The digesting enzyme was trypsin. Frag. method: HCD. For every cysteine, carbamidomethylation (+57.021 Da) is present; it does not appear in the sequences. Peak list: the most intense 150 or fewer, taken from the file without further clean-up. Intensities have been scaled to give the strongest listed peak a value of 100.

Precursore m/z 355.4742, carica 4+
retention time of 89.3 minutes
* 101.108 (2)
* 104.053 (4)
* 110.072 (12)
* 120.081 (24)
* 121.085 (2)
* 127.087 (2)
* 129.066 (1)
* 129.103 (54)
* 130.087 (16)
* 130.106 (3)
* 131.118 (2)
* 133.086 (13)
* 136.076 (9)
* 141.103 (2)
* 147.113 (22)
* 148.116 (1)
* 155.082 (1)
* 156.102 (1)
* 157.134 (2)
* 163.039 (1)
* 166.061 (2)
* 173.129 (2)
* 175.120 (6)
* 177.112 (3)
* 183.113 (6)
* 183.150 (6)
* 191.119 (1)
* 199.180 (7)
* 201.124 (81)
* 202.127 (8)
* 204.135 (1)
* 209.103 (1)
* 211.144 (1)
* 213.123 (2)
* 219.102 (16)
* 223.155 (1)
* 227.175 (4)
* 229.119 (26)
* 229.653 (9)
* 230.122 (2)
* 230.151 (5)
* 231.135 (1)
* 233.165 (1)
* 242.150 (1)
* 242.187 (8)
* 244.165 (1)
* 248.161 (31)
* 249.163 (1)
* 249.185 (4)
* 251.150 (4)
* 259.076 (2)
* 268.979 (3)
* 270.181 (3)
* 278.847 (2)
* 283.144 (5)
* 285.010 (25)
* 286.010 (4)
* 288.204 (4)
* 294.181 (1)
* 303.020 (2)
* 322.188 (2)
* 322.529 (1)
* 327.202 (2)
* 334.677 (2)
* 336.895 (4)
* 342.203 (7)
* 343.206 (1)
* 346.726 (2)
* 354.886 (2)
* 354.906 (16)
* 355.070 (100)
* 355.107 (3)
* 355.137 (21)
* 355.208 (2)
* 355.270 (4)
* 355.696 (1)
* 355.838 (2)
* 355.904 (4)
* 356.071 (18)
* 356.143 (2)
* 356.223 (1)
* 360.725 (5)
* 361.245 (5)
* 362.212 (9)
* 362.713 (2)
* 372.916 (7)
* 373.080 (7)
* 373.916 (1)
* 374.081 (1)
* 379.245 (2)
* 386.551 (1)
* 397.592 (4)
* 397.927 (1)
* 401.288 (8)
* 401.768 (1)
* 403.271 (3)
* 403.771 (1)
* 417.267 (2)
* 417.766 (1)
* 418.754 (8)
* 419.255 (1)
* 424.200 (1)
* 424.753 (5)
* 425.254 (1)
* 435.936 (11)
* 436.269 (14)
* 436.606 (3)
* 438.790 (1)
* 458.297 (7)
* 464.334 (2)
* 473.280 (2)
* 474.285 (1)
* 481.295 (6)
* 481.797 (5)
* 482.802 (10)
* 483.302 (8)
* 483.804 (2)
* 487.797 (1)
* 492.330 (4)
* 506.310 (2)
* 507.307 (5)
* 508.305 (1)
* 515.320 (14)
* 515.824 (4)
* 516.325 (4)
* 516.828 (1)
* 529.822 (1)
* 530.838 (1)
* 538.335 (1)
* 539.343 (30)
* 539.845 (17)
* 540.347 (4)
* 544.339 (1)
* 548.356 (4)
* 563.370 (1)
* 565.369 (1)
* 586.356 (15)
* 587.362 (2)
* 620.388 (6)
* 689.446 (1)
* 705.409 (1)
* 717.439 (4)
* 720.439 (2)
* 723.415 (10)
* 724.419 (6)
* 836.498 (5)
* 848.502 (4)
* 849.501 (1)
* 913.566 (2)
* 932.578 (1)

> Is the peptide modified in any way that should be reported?
No modifications to list.

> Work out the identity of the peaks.
m/z 147.113: y1 +K
m/z 248.161: y2 +T
m/z 361.245: y3 +I
m/z 458.297: y4 +P
m/z 229.653: y4 2+
m/z 515.320: y5 +G
m/z 586.356: y6 +A
m/z 723.415: y7 +H
m/z 362.212: y7 2+
m/z 836.498: y8 +I
m/z 418.754: y8 2+
m/z 482.802: y9 2+ +K
m/z 539.343: y10 2+ +L
m/z 397.592: y11 3+ +I
m/z 435.936: y12 3+ +D
m/z 327.202: y12 4+
m/z 229.119: b2 +LD
m/z 342.203: b3 +I
m/z 417.267: b7 2+
m/z 481.295: b9 2+ +AG
m/z 529.822: b10 2+ +P
m/z 129.103: y1-H2O
m/z 130.087: y1-NH3
m/z 230.151: y2-H2O
m/z 231.135: y2-NH3
m/z 705.409: y7-H2O
m/z 565.369: b5-H2O
m/z 201.124: a2
m/z 127.087: internal GP-CO
m/z 129.066: internal AG
m/z 155.082: internal GP
m/z 183.150: internal PI-CO
m/z 199.180: internal IL-CO
m/z 209.103: internal HA
m/z 211.144: internal PI
m/z 223.155: internal IH-CO
m/z 227.175: internal IL
m/z 242.187: internal LK
m/z 251.150: internal IH
m/z 322.188: internal IHA
m/z 355.270: internal ILK
m/z 379.245: internal KIH
m/z 492.330: internal LKIH
m/z 101.108: immonium K
m/z 110.072: immonium H
m/z 130.106: y1-H2O isotope
m/z 148.116: y1 isotope
m/z 202.127: a2 isotope
m/z 230.122: b2 isotope
m/z 249.163: y2 isotope
m/z 343.206: b3 isotope
m/z 362.713: y7 2+ isotope
m/z 397.927: y11 3+ isotope
m/z 417.766: b7 2+ isotope
m/z 419.255: y8 2+ isotope
m/z 436.269: y12 3+ isotope
m/z 436.606: y12 3+ 2nd isotope
m/z 481.797: b9 2+ isotope
m/z 483.302: y9 2+ isotope
m/z 483.804: y9 2+ 2nd isotope
m/z 516.325: y5 isotope
m/z 539.845: y10 2+ isotope
m/z 540.347: y10 2+ 2nd isotope
m/z 587.362: y6 isotope
m/z 724.419: y7 isotope

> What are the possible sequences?
LDILKIHAGPITK
Confidence: 99%
Could also be: none